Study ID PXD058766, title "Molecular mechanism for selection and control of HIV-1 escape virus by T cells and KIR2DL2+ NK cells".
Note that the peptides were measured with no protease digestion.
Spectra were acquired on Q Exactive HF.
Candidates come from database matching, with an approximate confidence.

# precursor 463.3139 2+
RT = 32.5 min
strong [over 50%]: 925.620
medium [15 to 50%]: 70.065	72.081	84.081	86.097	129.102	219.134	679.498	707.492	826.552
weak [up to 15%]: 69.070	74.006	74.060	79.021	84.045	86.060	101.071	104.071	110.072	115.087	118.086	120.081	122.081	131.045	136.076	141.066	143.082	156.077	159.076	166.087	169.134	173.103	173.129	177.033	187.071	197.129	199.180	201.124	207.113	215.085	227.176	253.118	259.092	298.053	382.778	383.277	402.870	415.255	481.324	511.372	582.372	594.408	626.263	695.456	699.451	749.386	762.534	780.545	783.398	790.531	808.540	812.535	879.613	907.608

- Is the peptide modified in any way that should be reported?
  No reportable modification.

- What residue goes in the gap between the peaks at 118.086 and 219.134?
  The gap equals 101.048 and corresponds to threonine (T), which has a residue mass of 101.048.

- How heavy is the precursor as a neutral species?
  924.613 Da. Working: subtract the proton mass 1.00728 from the m/z, then multiply by 2.

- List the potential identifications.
  IIRKPVTV 99%

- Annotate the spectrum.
  imm(P) (70.065), imm(V) (72.081), imm(T) (74.060), imm(K-NH3) (84.081), imm(L/I) (86.097), y1 (118.086), a2 (199.180), y2-H2O (201.124), y2 (219.134), b2 (227.176), b3 (383.277), y4 (415.255), internal RKPV (481.324), b4 (511.372), a6 (679.498), y6 (699.451), b6 (707.492), a7 (780.545), b7-H2O (790.531), b7 (808.540), y7 (812.535), precursor (925.620)

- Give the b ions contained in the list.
  b2, b3, b4, b6 and b7.

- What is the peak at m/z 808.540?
  You are looking at b7 at m/z 808.540, which corresponds to the first 7 residues (IIRKPVT), charge 1+.